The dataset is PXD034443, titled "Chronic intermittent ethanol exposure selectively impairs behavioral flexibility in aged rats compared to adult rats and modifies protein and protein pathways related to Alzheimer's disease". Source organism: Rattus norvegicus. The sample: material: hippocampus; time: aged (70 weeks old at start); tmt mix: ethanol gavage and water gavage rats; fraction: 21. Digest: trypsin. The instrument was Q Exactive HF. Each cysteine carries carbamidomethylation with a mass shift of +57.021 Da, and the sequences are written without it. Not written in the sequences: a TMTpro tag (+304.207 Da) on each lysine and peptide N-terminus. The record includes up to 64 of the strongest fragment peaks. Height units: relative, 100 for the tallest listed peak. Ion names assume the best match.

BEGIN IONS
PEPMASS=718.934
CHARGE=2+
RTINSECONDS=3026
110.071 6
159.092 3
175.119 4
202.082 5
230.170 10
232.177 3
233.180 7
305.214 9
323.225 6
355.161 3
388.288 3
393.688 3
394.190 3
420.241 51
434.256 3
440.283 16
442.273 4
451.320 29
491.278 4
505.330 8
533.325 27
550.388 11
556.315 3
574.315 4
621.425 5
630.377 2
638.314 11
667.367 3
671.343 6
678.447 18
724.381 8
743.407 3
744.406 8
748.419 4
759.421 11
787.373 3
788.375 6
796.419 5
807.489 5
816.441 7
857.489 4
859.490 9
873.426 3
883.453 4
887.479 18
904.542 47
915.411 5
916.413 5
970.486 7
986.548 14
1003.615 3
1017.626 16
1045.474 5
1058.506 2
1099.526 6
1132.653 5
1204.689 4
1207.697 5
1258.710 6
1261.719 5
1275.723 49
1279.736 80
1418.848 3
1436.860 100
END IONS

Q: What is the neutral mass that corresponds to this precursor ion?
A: (m/z − 1.00728) × 2 = 1435.853 Da.

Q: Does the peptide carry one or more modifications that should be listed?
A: No modifications to list.

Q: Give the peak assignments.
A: 1436.860 -> prec | 420.241 -> b(1) | 904.542 -> y(6) | 451.320 -> y(1) | 533.325 -> b(2) | 887.479 -> b(6) | 678.447 -> y(4) | 1017.626 -> y(7) | 986.548 -> b(7) | 759.421 -> b(4) | 550.388 -> y(2) | 305.214 -> tag ion | 505.330 -> a(2) | 816.441 -> b(5) | 807.489 -> y(5) | 621.425 -> y(3) | 355.161 -> int. PEGA | 630.377 -> b(3)

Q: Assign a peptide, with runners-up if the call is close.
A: DLPEGAVK [0.99]

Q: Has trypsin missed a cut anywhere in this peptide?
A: No missed sites.

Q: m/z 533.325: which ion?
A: m/z 533.325: b(2), the first 2 residues (DL), charge 1+.

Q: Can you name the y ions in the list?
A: y1, y2, y3, y4, y5, y6 and y7.